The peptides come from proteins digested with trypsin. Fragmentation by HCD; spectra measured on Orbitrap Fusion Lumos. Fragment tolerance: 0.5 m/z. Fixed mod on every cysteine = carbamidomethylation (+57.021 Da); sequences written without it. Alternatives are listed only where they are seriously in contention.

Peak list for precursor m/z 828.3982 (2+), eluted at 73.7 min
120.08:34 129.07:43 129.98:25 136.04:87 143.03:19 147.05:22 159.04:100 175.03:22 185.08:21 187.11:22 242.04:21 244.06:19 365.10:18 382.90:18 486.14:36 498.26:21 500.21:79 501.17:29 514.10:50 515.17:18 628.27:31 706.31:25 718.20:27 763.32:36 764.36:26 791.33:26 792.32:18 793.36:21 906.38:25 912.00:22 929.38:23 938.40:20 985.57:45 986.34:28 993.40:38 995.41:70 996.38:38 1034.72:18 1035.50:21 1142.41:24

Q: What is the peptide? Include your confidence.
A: [-17.0265]-QSEWFGFYKPGQAK
Conf.: near certain, 99%

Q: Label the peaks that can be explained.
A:
imm. F 120.08
y1-H2O 129.07
imm. Y 136.04
y1 147.05
imm. W 159.04
a4 486.14
y9++ 498.26
y5 500.21
y5 isotope 501.17
b4 514.10
b4 isotope 515.17
y6 628.27
b6 718.20
y7 791.33
y8 938.40
y9 995.41
y9 isotope 996.38
y10 1142.41

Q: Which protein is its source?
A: Palmitoyl-protein thioesterase 1 (A0A913WYE7), residues 234 to 247.

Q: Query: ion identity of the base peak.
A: The ion observed at m/z 159.04 is imm. W. It represents the immonium ion of tryptophan.

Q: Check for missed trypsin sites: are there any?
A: Count: 0.

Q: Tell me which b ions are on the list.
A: b4 and b6.